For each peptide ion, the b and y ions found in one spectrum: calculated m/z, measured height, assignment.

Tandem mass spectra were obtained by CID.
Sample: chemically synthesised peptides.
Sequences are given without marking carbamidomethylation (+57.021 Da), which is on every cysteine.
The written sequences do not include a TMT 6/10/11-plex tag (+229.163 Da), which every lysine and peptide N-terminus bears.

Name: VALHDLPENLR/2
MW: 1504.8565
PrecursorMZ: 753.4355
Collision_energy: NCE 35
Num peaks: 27
288.203 2 y2
329.239 13 b1
383.226 2 b5++
400.276 21 b2
402.246 12 y3
439.768 2 b6++
488.295 5 b7++
497.259 4 y8++
513.360 17 b3
531.289 3 y4
552.816 4 b8++
553.801 2 y9++
589.320 3 y10++
609.838 6 b9++
628.341 19 y5
650.419 12 b4
666.380 7 b10++
741.425 100 y6
765.446 72 b5
856.452 14 y7
878.530 18 b6
993.511 17 y8
1104.625 13 b8
1106.595 11 y9
1177.632 16 y10
1218.668 2 b9
1331.752 5 b10

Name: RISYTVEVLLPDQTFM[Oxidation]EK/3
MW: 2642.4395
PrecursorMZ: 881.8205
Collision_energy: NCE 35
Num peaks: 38
376.276 7 y1
400.215 1 y4++
475.287 2 b6++
505.318 5 y2
514.768 2 y6++
539.808 16 b7++
572.281 1 y7++
589.343 25 b8++
620.808 36 y8++
645.885 100 b9++
652.354 6 y3
677.350 11 y9++
702.427 65 b10++
733.892 2 y10++
749.451 1 b4
750.953 3 b11++
783.426 2 y11++
799.422 8 y4
808.466 18 b12++
850.498 24 b5
897.481 3 y13++
900.470 5 y5
923.020 8 b14++
948.005 1 y14++
949.567 2 b6
996.554 5 b15++
1028.528 6 y6
1029.537 5 y15++
1070.072 4 b16++
1078.609 3 b7
1134.593 7 b17++
1143.555 5 y7
1177.678 9 b8
1240.608 60 y8
1290.762 11 b9
1353.692 6 y9
1403.846 23 b10
1466.776 3 y10

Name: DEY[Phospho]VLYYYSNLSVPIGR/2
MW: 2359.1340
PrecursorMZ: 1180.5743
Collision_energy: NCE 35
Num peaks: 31
345.197 15 b1
428.256 1 y8++
442.277 76 y4
474.240 23 b2
541.346 18 y5
553.304 2 y10++
628.378 29 y6
716.367 4 y12++
717.269 28 b3
741.462 22 y7
772.909 4 y13++
816.338 42 b4
822.443 4 y14++
855.505 17 y8
929.422 83 b5
942.537 66 y9
943.958 23 y15++
1092.485 100 b6
1105.600 98 y10
1255.549 67 b7
1268.663 96 y11
1418.612 36 b8
1431.727 63 y12
1505.644 6 b9
1544.811 38 y13
1619.687 17 b10
1643.879 14 y14
1732.771 41 b11
1819.803 2 b12
1886.909 7 y15
1918.871 14 b13

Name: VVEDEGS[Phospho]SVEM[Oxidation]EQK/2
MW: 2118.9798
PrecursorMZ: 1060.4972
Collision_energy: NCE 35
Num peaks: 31
329.239 8 b1
376.276 46 y1
428.307 18 b2
504.334 19 y2
557.350 16 b3
631.781 2 y8++
633.377 11 y3
660.291 2 y9++
672.377 100 b4
724.812 2 y10++
780.412 13 y4
782.326 2 y11++
801.419 29 b5
846.847 6 y12++
858.441 14 b6
896.381 4 y13++
909.455 18 y5
1008.523 8 y6
1025.439 5 b7
1095.555 36 y7
1211.539 3 b9
1262.554 2 y8
1319.575 8 y9
1340.582 12 b10
1448.618 7 y10
1487.617 2 b11
1563.645 3 y11
1616.660 4 b12
1692.687 2 y12
1744.719 7 b13
1791.756 5 y13

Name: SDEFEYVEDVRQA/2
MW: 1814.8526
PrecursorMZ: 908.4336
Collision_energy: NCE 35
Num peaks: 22
317.202 2 b1
374.215 2 y3
432.229 19 b2
473.283 87 y4
561.272 11 b3
588.310 7 y5
708.340 8 b4
717.353 4 y6
799.880 29 b11++
816.421 5 y7
837.383 28 b5
863.910 12 b12++
979.484 15 y8
1000.446 20 b6
1099.515 15 b7
1108.527 5 y9
1228.557 14 b8
1255.595 10 y10
1343.584 100 b9
1384.638 14 y11
1442.652 4 b10
1499.665 3 y12

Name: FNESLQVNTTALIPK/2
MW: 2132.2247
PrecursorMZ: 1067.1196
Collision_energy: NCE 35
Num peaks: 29
376.276 10 y1
377.239 4 b1
473.328 100 y2
491.282 4 b2
586.413 10 y3
620.324 7 b3
699.497 9 y4
707.356 5 b4
770.534 4 y5
820.440 12 b5
871.581 6 y6
879.004 4 y14++
948.499 23 b6
972.629 6 y7
1047.567 23 b7
1086.672 9 y8
1161.610 9 b8
1185.740 6 y9
1262.658 5 b9
1313.799 4 y10
1363.706 6 b10
1426.883 1 y11
1434.743 13 b11
1513.915 3 y12
1547.827 30 b12
1642.958 4 y13
1660.911 68 b13
1757.001 1 y14
1757.964 3 b14